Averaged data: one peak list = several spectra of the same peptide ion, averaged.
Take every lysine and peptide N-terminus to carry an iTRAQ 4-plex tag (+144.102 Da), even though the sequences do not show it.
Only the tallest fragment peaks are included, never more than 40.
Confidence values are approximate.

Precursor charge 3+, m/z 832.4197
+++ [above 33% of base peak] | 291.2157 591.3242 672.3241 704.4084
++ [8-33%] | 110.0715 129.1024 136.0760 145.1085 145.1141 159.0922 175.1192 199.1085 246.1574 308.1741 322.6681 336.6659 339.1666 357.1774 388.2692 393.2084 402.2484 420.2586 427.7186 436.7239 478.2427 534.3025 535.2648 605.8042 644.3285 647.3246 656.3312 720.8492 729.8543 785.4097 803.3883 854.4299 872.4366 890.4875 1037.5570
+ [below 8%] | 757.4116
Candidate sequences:
1) EGFGHLSPTGTTEFWLGNEK, probability 99%
Molecular formula: C108[13C]6H167N27[15N]2O34
Explained intensity: 89%
Cleavages seen: 12 of 19
Ions assigned: 110.0715 is Imm-H | 145.1085 is cleaved tag | 159.0922 is Imm-W | 199.1085 is PT internal | 246.1574 is a1 | 291.2157 is y1 | 308.1741 is GHL internal | 336.6659 is b5++ | 357.1774 is PTGT internal | 393.2084 is b6++ | 402.2484 is y2-H2O | 420.2586 is y2 | 427.7186 is b7-H2O++ | 436.7239 is b7++ | 478.2427 is b3 | 534.3025 is y3 | 535.2648 is b4 | 591.3242 is y4 | 605.8042 is b11-H2O++ | 644.3285 is a5 | 656.3312 is b12-H2O++ | 672.3241 is b5 | 704.4084 is y5 | 720.8492 is b13-H2O++ | 729.8543 is b13++ | 757.4116 is a6 | 785.4097 is b6 | 803.3883 is b14++ | 854.4299 is b7-H2O | 872.4366 is b7 | 890.4875 is y6 | 1037.5570 is y7

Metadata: Organism(s): Plasmodium falciparum. The spectra were recorded with HCD fragmentation.